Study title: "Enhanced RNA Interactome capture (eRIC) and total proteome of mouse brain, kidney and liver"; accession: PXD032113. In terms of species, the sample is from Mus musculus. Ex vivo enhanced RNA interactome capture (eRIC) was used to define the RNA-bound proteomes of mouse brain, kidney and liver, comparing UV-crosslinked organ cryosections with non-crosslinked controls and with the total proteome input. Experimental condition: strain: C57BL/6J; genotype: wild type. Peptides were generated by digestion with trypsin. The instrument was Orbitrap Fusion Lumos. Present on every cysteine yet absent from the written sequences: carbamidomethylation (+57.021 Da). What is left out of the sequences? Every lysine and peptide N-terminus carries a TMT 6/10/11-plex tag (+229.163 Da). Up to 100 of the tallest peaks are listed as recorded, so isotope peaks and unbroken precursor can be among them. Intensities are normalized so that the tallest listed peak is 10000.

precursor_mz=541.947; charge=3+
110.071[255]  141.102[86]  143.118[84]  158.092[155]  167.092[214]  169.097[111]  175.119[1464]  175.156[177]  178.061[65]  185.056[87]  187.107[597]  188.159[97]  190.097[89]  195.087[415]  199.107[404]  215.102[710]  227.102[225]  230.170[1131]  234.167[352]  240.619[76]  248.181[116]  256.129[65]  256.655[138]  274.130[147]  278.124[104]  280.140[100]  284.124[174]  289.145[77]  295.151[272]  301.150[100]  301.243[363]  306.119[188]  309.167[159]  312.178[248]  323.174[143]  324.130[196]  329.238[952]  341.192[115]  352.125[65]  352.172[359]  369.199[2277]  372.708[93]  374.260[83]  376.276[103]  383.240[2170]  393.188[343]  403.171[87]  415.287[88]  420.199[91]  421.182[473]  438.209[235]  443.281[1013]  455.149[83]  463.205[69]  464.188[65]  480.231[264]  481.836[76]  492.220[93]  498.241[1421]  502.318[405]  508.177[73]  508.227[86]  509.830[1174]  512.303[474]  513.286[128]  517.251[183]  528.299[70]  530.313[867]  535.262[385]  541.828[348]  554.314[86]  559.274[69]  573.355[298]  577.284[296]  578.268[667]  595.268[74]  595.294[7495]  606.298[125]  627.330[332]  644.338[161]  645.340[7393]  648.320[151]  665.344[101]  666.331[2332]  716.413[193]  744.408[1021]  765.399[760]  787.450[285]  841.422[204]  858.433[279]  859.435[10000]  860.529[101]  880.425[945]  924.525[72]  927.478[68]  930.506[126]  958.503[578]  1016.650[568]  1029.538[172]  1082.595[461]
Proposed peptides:
  VNSDVDVAPEGHR | almost certain
Molecular formula: C65[13C]4H111N20[15N]O24
Theoretical neutral mass: 1622.8215 Da
Bonds covered: 12 of 12
Organism: Mus musculus
Observed mass: 1622.819 Da
Order not fixed by the main ion series: none
Peak assignments: imm. H 110.071; internal AP-CO 141.102; y1-NH3 158.092; internal GH-CO 167.092; internal AP 169.097; y1 175.119; internal DV-CO 187.107; internal GH 195.087; internal PE-CO 199.107; internal DV 215.102; internal PE 227.102; cleaved tag 230.170; y4-H2O++ 240.619; internal PEG 284.124; y5-H2O++ 289.145; y2-NH3 295.151; a1 301.243; internal EGH-H2O 306.119; y2 312.178; internal EGH 324.130; b1 329.238; y3-NH3 352.172; y3 369.199; a2 415.287; internal PEGH 421.182; b2 443.281; y4-H2O 480.231; y4 498.241; a3 502.318; b3-H2O 512.303; b3-NH3 513.286; b3 530.313; y5-H2O 577.284; y5-NH3 578.268; y5 595.294; b4-H2O 627.330; b4 645.340; y6-H2O 648.320; y6 666.331; a5 716.413; b5 744.408; y7 765.399; b6-H2O 841.422; b6 859.435; y8 880.425; a7 930.506; b7 958.503; b8 1029.538